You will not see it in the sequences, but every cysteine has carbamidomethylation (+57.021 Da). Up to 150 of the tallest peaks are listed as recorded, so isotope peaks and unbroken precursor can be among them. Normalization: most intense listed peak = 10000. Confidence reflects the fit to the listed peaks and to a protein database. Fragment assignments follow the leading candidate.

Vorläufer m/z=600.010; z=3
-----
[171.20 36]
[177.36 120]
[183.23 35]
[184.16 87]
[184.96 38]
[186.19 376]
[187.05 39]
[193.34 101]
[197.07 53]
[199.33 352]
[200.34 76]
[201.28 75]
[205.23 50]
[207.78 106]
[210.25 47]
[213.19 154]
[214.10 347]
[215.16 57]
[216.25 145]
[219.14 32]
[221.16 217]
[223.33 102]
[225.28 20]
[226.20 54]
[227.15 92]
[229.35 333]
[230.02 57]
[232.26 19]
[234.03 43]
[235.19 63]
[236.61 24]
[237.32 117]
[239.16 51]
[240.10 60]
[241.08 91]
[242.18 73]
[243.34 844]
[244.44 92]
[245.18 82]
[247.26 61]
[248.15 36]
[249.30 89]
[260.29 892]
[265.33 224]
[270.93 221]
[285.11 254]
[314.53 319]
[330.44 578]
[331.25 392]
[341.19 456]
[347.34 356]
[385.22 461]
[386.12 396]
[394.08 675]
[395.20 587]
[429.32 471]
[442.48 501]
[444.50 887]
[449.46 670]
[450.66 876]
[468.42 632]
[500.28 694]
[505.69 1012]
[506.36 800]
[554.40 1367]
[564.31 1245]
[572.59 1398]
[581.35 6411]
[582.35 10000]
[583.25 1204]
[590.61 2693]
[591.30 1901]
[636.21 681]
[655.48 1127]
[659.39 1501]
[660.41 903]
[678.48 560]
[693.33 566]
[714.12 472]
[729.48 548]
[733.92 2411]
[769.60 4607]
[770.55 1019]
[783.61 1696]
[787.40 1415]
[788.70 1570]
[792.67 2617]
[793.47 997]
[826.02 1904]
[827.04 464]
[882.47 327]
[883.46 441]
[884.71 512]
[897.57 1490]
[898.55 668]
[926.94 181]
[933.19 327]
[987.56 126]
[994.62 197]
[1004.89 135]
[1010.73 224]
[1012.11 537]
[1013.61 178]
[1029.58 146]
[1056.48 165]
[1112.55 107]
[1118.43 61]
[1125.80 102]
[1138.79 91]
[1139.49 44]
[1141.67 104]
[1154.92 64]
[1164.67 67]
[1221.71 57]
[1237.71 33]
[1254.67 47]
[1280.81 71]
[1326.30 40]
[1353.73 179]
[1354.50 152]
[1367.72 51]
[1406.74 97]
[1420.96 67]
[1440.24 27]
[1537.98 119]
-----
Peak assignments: a2 186.19, b2 214.10, y2-17 243.34, y2 260.29, y6(2+) 330.44, y4 444.50, b8(2+) 449.46, y8(2+) 450.66, b9(2+) 505.69, y5-18 554.40, y5 572.59, b6 655.48, y6 659.39, y12(2+) 693.33, b13(2+) 733.92, b14(2+) 769.60, y14-18(2+) 783.61, y7 787.40, y14(2+) 792.67, b15(2+) 826.02, b8 897.57, b8 M+1 898.55, b9 1010.73
Proposed peptides:
1. NVQALEIELQSQLALK with an M+1 precursor - probable
Modified residues: none
Molecular formula: C79H137N21O26
Bond coverage: 11 of 15
Observed mass: 1797.008 Da (M+1 peak)
Residues whose order the peaks leave open: N1-V2, Q3-A4, L5-E6, I7-E8

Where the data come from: The sample was obtained from Arabidopsis thaliana. The proteins were cleaved with trypsin. Which instrument? LTQ Orbitrap Velos. Low-resolution MS/MS; allow 0.5 m/z on fragment masses.